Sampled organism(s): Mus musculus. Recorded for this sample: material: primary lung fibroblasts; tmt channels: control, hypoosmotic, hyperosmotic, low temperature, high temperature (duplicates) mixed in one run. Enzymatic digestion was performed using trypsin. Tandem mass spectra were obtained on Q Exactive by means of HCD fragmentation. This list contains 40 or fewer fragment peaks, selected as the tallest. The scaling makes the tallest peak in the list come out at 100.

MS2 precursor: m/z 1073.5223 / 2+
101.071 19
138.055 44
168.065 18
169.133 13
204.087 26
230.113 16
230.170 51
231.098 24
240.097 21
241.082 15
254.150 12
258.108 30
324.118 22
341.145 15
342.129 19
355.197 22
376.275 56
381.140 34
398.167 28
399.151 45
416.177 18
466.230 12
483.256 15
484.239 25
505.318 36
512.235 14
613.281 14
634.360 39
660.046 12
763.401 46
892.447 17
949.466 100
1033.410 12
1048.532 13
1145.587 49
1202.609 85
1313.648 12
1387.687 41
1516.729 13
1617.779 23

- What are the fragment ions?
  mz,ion
949.466,y(6)
1202.609,y(9)
376.275,y(1)
230.170,tag ion
1145.587,y(8)
763.401,y(4)
399.151,b(4)-NH3
1387.687,y(11)
634.360,y(3)
505.318,y(2)
258.108,b(2)
398.167,b(4)-H2O
231.098,int(ET)
1617.779,y(13)
240.097,b(2)-H2O
101.071,a(1)
342.129,b(3)-NH3
416.177,b(4)
892.447,y(5)
230.113,a(2)
241.082,b(2)-NH3
341.145,b(3)-H2O
613.281,b(6)-NH3
512.235,b(5)-NH3
1048.532,y(7)
1516.729,y(12)
254.150,int(GPV)
1313.648,y(10)-NH3

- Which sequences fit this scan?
  QETGITEGQGPVGEEEEK[TMT6plex]
Probability: 0.99

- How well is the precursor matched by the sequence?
  Using the theoretical m/z of 1073.5211, one obtains an error of +1.1 ppm.

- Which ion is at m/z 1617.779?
  The m/z 1617.779 peak is y(13), meaning the last 13 residues (TEGQGPVGEEEEK), charge 1+.

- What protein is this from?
  Density-regulated protein (Denr, Q9CQJ6), residues 76 to 93.